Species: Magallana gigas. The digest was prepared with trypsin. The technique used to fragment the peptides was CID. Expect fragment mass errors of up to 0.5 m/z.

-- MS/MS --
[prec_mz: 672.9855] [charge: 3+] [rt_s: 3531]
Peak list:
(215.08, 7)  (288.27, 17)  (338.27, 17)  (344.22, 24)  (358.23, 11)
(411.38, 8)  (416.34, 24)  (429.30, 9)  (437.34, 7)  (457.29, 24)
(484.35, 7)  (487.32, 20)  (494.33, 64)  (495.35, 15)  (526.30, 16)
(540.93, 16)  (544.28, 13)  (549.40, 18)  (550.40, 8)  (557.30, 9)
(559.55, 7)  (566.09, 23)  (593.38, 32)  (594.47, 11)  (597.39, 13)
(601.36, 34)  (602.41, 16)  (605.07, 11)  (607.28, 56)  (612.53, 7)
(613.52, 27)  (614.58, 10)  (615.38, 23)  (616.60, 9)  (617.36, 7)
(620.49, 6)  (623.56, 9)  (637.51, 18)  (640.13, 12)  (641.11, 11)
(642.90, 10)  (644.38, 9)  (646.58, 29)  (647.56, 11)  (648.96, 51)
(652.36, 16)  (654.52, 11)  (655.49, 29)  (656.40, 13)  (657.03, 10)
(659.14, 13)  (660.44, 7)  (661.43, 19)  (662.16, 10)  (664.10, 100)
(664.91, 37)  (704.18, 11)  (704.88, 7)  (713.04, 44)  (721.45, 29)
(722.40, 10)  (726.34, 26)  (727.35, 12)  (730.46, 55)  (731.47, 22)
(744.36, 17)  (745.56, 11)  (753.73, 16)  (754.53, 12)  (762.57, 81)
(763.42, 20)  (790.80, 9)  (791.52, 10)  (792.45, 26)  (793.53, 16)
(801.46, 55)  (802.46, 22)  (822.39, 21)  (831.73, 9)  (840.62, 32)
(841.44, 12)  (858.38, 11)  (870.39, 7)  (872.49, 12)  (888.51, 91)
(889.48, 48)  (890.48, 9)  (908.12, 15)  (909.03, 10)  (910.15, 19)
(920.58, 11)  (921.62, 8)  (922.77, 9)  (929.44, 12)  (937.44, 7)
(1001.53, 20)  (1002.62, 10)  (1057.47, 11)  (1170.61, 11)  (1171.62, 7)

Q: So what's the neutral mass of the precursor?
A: It is 2015.935 Da, since (m/z − 1.00728) × 3 gives that value.

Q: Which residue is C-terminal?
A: Arginine, R.

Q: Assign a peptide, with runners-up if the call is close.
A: {"DVIHTC[+57.0215]PNC[+57.0215]QAQVGVYR": 0.99}

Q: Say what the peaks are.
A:
215.08,b2
338.27,y2
437.34,y3
494.33,y4
495.35,y4 M+1
549.40,b9^2
593.38,y5
594.47,y5 M+1
613.52,b10^2
646.58,y11^2
648.96,b11^2
713.04,b12^2
721.45,y6
722.40,y6 M+1
726.34,b6 or y12^2
762.57,b13^2
790.80,b14^2
792.45,y7
793.53,y7 M+1
840.62,b15^2
920.58,y8
937.44,b8

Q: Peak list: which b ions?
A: b2, b8, b9, b10, b11, b12, b13, b14 and b15.

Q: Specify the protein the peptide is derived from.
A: Lipopolysaccharide-induced tumor necrosis factor-alpha factor-like protein (CGI_10017751, K1QR53), residues 124 to 140 (shared; other genes: 2).